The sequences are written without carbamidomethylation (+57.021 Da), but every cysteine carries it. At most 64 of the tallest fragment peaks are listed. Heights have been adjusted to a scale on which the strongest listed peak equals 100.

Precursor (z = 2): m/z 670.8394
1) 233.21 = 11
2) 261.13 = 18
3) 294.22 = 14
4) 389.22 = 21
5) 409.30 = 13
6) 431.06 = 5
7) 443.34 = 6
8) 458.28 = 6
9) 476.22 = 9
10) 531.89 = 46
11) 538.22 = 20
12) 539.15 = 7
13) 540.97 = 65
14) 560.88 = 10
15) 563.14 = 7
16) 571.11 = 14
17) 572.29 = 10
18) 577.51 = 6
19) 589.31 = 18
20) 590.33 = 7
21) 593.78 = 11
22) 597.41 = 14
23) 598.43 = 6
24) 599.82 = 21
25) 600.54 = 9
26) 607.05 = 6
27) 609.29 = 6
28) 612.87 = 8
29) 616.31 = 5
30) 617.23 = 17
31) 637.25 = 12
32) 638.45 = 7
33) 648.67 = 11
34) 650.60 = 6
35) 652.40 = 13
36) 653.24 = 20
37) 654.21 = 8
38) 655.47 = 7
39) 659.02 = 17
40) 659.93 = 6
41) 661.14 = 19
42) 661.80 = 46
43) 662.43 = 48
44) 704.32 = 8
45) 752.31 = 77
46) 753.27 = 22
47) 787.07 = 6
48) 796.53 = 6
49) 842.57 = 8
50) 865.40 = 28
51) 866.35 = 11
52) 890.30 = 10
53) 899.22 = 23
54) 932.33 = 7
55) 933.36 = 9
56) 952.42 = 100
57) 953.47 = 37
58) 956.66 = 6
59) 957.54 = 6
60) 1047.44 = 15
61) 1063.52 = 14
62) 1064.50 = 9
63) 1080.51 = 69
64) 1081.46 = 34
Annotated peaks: 294.22 -> y2, 409.30 -> y3, 538.22 -> y4, 637.25 -> y5, 752.31 -> y6, 865.40 -> y7, 952.42 -> y8, 1080.51 -> y9, 540.97 -> y9++, 597.41 -> y10++, 261.13 -> b2, 389.22 -> b3, 476.22 -> b4, 589.31 -> b5, 704.32 -> b6, 932.33 -> b8, 1047.44 -> b9, 1063.52 -> y9-NH3, 531.89 -> y9-H2O++, 458.28 -> b4-H2O, 233.21 -> a2, 661.80 -> p-H2O++, 539.15 -> y4 13C, 590.33 -> b5 13C, 753.27 -> y6 13C, 866.35 -> y7 13C, 953.47 -> y8 13C, 1064.50 -> y9-NH3 13C, 1081.46 -> y9 13C
Suggested sequence: FLQSLDVEDFK (0.99)
Mods: none
Chemical formula: C62H93N13O20
Explained intensity: 67%
Backbone bonds with an ion: 9 of 10
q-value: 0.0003
Protein match: Uncharacterized protein (KP509_23G082800, A0A8T2S3S1)
Observed mass: 1339.664 Da
Order taken from the database: F10-K11

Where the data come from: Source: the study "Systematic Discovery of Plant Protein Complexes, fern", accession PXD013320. The sample was obtained from Ceratopteris richardii. The sample: run type: fraction series; material: frond extract; extract: native extract, size exclusion chromatography. Proteins were digested with trypsin. Analysis was carried out on Orbitrap Fusion. Fragment m/z values are accurate only to about 0.5.